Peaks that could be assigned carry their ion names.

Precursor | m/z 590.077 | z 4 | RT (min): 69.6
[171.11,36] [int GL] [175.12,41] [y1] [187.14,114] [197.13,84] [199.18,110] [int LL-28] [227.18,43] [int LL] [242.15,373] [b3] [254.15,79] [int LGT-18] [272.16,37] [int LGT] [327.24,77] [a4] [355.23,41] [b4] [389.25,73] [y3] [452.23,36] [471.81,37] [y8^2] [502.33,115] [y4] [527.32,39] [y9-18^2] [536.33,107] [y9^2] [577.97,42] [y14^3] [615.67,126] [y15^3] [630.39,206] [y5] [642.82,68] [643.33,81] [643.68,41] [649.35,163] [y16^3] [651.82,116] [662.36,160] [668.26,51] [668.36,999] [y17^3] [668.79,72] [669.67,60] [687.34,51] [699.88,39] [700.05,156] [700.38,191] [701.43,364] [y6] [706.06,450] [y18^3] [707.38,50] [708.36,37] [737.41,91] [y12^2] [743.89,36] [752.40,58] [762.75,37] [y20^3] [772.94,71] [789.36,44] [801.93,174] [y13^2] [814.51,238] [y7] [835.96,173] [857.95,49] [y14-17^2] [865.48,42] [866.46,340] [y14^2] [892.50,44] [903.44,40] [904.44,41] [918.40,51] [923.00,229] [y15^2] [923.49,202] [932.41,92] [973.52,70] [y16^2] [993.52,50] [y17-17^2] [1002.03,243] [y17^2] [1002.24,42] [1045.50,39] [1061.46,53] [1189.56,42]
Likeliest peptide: AGLLGTLEEMRDEKLAQLITR, 99%
Mods: none
Calculated monoisotopic mass: 2356.2784 Da
Bond coverage: 16 of 20
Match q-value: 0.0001
Observed mass: 2356.279 Da
Order not fixed by the main ion series: G2-L3, M10-D12, I19-T20

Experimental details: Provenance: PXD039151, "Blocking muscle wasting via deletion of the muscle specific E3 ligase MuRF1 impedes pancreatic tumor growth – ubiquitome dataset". Species sampled: Mus musculus. Conditions of this sample: material: tibialis anterior muscle (pooled); extract: diGly (K-ε-GG) ubiquitin remnant peptide enrichment. Cleaved with trypsin. Which instrument and fragmentation? Orbitrap Fusion Lumos and HCD.